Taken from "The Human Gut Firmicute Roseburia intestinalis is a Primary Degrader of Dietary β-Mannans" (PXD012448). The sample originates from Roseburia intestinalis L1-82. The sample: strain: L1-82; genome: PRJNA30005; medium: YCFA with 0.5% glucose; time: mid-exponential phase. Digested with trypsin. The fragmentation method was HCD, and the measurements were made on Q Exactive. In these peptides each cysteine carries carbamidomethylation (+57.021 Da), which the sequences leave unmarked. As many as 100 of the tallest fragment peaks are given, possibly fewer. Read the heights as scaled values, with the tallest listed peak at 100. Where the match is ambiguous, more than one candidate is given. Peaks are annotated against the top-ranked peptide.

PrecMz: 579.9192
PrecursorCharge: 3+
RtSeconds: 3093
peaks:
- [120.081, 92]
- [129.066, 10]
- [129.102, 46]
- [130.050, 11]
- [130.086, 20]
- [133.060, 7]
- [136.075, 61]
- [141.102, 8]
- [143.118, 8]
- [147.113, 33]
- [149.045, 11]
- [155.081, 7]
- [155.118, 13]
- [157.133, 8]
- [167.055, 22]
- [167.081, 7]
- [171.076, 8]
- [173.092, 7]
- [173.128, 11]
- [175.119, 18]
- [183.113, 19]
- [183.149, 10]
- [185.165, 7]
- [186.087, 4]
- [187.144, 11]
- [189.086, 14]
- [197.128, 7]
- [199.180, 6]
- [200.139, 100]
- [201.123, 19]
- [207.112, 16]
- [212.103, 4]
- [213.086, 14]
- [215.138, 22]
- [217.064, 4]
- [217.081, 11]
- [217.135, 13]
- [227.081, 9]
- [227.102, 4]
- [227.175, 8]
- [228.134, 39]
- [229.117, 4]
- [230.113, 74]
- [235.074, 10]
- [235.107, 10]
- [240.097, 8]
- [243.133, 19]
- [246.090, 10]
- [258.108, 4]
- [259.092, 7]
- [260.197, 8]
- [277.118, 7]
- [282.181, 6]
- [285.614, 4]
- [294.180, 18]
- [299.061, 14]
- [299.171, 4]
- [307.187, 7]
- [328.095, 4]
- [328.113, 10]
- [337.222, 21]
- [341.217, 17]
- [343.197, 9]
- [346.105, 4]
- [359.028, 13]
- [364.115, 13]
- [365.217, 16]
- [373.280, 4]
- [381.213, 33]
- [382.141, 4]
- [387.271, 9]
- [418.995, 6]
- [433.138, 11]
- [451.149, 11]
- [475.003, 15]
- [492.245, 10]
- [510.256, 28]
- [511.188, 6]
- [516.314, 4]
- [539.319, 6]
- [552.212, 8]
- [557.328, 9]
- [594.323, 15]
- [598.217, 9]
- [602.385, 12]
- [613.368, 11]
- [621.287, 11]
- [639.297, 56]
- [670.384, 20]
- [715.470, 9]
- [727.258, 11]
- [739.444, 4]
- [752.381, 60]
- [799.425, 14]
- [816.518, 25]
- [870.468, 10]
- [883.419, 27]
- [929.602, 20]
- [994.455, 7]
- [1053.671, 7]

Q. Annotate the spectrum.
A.
147.113  y1 +K
294.180  y2 +F
381.213  y3 +S
510.256  y4 +E
639.297  y5 +E
752.381  y6 +L
883.419  y7 +M
217.081  b2 +SE
364.115  b3 +M[Oxidation]
451.149  b4 +S
598.217  b5 +F
727.258  b6 +E
129.102  y1-18
130.086  y1-17
492.245  y4-18
621.287  y5-18
994.455  y8-17
346.105  b3-18
433.138  b4-18
189.086  a2
382.141  internal M[Oxidation]SF
511.188  internal EM[Oxidation]SF
120.081  immonium F

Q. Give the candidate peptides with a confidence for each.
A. {"SEM[Oxidation]SFEQMLEESFK": 0.99}

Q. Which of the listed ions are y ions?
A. y1, y2, y3, y4, y5, y6 and y7.

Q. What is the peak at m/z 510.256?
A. Assignment for m/z 510.256: y4, i.e. the last 4 residues (ESFK), charge 1+.

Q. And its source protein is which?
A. 30S ribosomal protein S1 (rps1, C7GDH9), residues 2 to 15.